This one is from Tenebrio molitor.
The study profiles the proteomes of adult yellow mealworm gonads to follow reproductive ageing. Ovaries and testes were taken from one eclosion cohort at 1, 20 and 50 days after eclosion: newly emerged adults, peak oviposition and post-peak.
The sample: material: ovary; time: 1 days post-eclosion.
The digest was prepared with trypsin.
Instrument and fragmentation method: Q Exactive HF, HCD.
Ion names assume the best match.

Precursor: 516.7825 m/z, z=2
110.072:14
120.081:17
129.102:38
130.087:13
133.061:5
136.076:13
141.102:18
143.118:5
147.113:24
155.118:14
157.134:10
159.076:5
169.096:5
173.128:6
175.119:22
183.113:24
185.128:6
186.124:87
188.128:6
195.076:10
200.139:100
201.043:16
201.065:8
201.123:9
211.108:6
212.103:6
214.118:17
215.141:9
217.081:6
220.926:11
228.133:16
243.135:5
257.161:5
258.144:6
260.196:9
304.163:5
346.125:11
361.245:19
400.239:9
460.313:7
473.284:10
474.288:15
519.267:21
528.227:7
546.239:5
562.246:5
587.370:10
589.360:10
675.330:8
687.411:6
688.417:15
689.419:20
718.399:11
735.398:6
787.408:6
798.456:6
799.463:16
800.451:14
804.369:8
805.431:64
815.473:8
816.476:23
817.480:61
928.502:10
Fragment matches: y1 +K = 147.11, y2 +L = 260.20, y3 +T = 361.25, y4 +V = 460.31, y5 +E = 589.36, y6 +E = 718.40, y7 +S = 805.43, b2 +NL = 228.13, y1-H2O = 129.10, y1-NH3 = 130.09, b2-NH3 = 211.11, a2 = 200.14, internal SEE = 346.13
Candidate sequences:
  NLSEEVTLK: 0.99
Modified residues: none
Mass error: +0.5 ppm
Bond coverage: 7 of 8
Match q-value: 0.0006
Source protein: Transforming acidic coiled-coil-containing protein C-terminal domain-containing protein (GEV33_013739, A0A8J6H6L2)
Stretches of unproven order: N1-L2